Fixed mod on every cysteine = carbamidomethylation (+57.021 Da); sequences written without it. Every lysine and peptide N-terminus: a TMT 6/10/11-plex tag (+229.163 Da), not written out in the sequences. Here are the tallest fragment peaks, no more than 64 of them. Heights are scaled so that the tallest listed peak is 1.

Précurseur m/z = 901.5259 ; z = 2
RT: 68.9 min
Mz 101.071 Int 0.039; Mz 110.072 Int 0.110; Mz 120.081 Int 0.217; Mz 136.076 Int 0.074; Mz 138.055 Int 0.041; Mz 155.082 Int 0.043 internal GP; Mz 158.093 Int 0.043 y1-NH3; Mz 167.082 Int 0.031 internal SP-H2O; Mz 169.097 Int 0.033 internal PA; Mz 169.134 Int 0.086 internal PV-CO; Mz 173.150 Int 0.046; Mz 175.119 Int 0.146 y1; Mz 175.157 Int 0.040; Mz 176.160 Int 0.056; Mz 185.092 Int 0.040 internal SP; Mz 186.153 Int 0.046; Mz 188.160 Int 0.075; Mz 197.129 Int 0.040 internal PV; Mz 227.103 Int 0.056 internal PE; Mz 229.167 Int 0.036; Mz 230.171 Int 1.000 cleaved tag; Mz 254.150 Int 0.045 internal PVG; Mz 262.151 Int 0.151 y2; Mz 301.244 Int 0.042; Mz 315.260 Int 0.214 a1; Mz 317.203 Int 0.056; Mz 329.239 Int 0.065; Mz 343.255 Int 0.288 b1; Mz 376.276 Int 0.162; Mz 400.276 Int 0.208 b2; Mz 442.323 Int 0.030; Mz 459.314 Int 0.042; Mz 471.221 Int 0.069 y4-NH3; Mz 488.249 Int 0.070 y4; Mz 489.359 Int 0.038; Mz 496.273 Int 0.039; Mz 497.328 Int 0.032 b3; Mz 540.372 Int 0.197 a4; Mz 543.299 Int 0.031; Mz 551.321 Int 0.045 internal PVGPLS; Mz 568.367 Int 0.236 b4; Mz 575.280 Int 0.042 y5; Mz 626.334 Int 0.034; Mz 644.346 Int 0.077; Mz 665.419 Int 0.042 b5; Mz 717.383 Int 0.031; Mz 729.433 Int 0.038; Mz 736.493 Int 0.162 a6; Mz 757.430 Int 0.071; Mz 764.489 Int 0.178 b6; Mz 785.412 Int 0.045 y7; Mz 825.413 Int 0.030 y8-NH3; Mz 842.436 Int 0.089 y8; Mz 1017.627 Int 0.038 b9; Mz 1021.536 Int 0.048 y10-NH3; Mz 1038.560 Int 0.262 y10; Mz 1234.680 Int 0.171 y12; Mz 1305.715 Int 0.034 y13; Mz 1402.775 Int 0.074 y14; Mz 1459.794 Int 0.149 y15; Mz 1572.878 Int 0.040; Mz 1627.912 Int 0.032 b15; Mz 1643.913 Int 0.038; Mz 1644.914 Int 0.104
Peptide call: LGPAPVPVGPLSPESR (confidence 0.99)
Molecular formula: C79[13C]4H137N20[15N]O23
Calculated mass: 1801.0301 Da
Bonds covered: 12 of 15
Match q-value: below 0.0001
Source protein: ADP-dependent glucokinase (Adpgk, Q8VDL4)
Protein positions: 41-56
Protein's organism: Mus musculus

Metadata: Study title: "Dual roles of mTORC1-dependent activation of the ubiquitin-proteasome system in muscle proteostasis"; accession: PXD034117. The sample comes from Mus musculus. Experimental condition: material: skeletal muscle. Digestion was done with trypsin. For these measurements the instrument was Q Exactive HF.